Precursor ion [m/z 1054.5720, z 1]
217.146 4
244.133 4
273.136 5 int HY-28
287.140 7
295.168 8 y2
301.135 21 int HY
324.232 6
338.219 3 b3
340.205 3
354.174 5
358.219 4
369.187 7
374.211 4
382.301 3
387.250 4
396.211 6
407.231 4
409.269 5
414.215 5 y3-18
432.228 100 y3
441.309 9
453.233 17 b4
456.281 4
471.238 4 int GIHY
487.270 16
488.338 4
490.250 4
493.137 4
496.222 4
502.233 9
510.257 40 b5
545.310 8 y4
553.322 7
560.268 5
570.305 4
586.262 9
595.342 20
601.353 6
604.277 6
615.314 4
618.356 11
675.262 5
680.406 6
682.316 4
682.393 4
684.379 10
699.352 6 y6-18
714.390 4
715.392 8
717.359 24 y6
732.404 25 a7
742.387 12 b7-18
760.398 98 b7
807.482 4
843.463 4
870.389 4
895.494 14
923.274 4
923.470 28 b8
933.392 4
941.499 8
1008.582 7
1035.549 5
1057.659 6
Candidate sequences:
#1 (-17.03)-QILDGIHYL (firm)
Chemical formula: C50H75N11O14
Theoretical neutral mass: 1053.5495 Da
Mass error: +14.4 ppm
Backbone bonds with an ion: 6 of 8
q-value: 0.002

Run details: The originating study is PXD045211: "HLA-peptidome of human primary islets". Biological source: Homo sapiens. Conditions of this sample: material: pancreatic islets; clinical group: non-diabetic donor; treatment: none (untreated); extract: HLA class I-bound peptides (W6/32 immunoprecipitation). Undigested sample; no protease applied. MS/MS acquired on timsTOF SCP.